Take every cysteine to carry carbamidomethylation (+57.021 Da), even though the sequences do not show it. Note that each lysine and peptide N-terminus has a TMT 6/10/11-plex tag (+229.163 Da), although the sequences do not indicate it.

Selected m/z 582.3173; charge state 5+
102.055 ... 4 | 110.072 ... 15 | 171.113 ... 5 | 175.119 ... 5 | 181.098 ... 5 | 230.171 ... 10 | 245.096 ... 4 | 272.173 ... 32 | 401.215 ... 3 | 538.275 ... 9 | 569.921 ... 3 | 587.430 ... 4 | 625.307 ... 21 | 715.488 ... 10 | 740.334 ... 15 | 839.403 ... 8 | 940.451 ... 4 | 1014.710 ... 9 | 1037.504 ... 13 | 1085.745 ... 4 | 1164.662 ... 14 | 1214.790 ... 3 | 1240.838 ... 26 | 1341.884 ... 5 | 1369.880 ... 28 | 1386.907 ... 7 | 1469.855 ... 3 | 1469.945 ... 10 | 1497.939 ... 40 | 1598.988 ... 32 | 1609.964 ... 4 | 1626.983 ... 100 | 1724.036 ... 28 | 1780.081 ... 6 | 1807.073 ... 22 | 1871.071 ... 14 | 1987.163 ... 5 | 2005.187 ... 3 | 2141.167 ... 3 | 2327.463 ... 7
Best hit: KAGPAKEQEPM[Oxidation]PTVDSHEPR (prob. 99%)
Modified residues: oxidation on M11
Intensity explained: 86%
Bond coverage: 16 of 19
Observed mass: 2906.550 Da
Assignments: 1626.98 (b(9)) | 1497.94 (b(8)) | 1598.99 (a(9)) | 272.17 (y(2)) | 1369.88 (b(7)) | 1724.04 (b(10)) | 1240.84 (b(6)) | 1807.07 (b(11)-CH4SO) | 625.31 (y(5)) | 110.07 (immonium H) | 740.33 (y(6)) | 1871.07 (b(11)) | 1037.50 (y(9)) | 1469.95 (a(8)) | 715.49 (b(3)) | 230.17 (cleaved tag) | 538.28 (y(4)) | 839.40 (y(7)) | 175.12 (y(1)) | 1341.88 (a(7)) | 102.06 (immonium E) | 245.10 (internal-PM[Oxidation]) | 1609.96 (b(9)-NH3) | 587.43 (b(1)) | 940.45 (y(8)) | 401.22 (y(3))

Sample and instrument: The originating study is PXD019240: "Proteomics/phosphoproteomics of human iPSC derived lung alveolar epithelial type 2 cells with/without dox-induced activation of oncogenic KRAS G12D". Source organism: Homo sapiens. Experimental condition: strain: iPSC line with NKX2-1 GFP and SFTPC tdTomato reporters; material: iPSC-derived alveolar epithelial type 2 cells; genotype: doxycycline-inducible KRAS G12D in AAVS1; extract: whole proteome; tmt mix: doxycycline vs vehicle. Protease for the digest: trypsin. Source instrument: Q Exactive HF-X. These are deconvoluted peaks, so an ion of higher charge, the precursor included, can appear at its 1+ m/z.